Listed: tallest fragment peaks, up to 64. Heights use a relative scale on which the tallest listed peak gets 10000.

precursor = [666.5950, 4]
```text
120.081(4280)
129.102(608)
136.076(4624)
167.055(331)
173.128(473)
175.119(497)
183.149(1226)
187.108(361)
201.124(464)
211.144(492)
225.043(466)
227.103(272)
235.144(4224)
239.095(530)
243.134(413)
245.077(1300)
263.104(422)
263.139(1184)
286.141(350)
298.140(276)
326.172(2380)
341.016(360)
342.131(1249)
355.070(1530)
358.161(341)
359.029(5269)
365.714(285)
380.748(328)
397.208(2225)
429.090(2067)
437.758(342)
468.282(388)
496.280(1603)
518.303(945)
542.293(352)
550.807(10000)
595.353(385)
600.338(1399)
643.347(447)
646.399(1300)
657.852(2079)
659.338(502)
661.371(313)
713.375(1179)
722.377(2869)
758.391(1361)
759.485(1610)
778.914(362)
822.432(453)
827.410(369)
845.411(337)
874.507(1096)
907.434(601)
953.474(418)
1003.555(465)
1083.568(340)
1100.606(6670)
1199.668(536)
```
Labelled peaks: 120.081: immonium F | 136.076: immonium Y | 173.128: int. SL-28 | 175.119: y1 | 183.149: int. PL-28 | 201.124: int. SL | 211.144: int. PL | 227.103: int. PE | 235.144: a2 | 243.134: int. LE | 245.077: int. ED | 263.104: int. FD | 263.139: b2 | 286.141: int. DAV | 326.172: int. PLD | 342.131: int. PED | 358.161: int. LED | 397.208: int. PLDA | 437.758: y7(2+) | 518.303: y4 | 542.293: y9-17(2+) | 550.807: y9(2+) | 600.338: y10(2+) | 643.347: int. PLDAVF | 646.399: y5 | 657.852: y11(2+) | 659.338: b6 | 713.375: y12-18(2+) | 722.377: y12(2+) | 759.485: y6 | 778.914: y13(2+) | 822.432: y14(2+) | 874.507: y7 | 953.474: y16(2+) | 1003.555: y8 | 1083.568: y9-17 | 1100.606: y9 | 1199.668: y10
Shortlist: {"VYPLDAVFDSLEDVPEDIKTNKR": "99%"}
Modifications: none; Chemical formula: C119H187N29O40; Precursor error: +0.7 ppm; Intensity explained: 77%; Bonds covered: 15 of 22; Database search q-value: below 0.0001; From protein: Enoyl-[acyl-carrier-protein] reductase [NADH], chloroplastic (LOC101248511, A0A3Q7E8W8); Neutral mass: 2662.351 Da; Order taken from the database: V1-Y2, P3-A6, F8-D9, T20-K22

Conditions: In terms of species, the sample is from Solanum lycopersicum. Recorded for this sample: strain: Micro-Tom; material: stamens from 10 mm floral buds. Enzymatic digestion was performed using trypsin. Instrument: Q Exactive.